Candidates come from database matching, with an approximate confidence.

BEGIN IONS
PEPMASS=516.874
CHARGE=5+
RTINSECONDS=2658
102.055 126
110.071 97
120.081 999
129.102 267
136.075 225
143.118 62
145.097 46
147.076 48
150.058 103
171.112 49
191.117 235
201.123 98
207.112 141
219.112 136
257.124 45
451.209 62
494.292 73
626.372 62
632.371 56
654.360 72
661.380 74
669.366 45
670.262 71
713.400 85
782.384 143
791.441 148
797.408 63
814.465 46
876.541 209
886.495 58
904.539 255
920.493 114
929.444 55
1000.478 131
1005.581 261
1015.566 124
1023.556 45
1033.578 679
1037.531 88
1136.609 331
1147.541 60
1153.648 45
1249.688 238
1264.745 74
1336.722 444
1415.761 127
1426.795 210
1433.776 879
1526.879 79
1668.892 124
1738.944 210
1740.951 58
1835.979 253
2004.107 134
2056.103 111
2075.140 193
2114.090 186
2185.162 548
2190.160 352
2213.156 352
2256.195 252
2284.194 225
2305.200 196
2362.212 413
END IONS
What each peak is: y1 = 150.06 | y9 = 1037.53 | y10 = 1136.61 | y11 = 1249.69 | y12 = 1336.72 | y13 = 1433.78 | y18 = 2004.11 | y19 = 2075.14 | y20 = 2190.16 | y21 = 2305.20 | y22 = 2362.21 | b2 = 219.11 | b9²⁺ = 451.21 | b10 = 1000.48 | b11 = 1147.54 | y13-H2O = 1415.76 | a2 = 191.12 | int AV-CO = 143.12 | int AV = 171.11 | int SI = 201.12 | immonium H = 110.07 | immonium F = 120.08
Best match: FAGDDAPRAVFPSIVGRPRHQGVM
Posterior probability: 90%
Other candidates: n/a
Modifications: none; Molecular formula: C114H178N36O31S; Monoisotopic mass: 2579.3179 Da; Explained intensity: 46%; Cleavages seen: 13 of 23; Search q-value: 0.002; Residues whose order the peaks leave open: F1-A2, P7-A9, G16-V23

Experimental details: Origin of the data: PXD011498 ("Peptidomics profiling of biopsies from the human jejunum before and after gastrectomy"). In terms of species, the sample is from Homo sapiens. Was there a digestion step? No, the peptides were measured without protease treatment. Source instrument: Q Exactive.